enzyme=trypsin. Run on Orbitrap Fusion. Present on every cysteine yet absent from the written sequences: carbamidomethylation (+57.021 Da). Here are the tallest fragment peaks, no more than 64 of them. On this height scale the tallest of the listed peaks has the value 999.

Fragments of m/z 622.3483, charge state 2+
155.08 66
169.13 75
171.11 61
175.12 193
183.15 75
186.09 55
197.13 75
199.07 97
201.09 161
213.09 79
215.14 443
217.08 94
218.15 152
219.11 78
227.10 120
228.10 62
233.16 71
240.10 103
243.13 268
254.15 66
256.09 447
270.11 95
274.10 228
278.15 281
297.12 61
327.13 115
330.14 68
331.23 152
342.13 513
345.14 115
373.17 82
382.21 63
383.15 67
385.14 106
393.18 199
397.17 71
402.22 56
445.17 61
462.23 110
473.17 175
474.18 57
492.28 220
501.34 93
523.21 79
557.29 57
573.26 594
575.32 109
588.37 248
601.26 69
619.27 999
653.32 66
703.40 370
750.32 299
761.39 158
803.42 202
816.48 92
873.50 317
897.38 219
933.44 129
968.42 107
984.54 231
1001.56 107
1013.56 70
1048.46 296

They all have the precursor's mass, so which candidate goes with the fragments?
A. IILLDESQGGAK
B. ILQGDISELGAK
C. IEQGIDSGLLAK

Answer: C, IEQGIDSGLLAK.

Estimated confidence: confident
What each peak is:
215.14 a2
703.40 y7
873.50 y9
243.13 b2
588.37 y6
984.54 y10-NH3
492.28 y10-H2O++
218.15 y2
331.23 y3
1001.56 y10
501.34 y5
816.48 y8
373.17 GIDS internal
557.29 y11-NH3++
Probable co-eluting peptide: GSEAFMPEDMK/2 at m/z 621.26, with b3 274.10, y2 278.15, b4 345.14, y3 393.18, y5 619.27, y6 750.32, y7 897.38, y8 968.42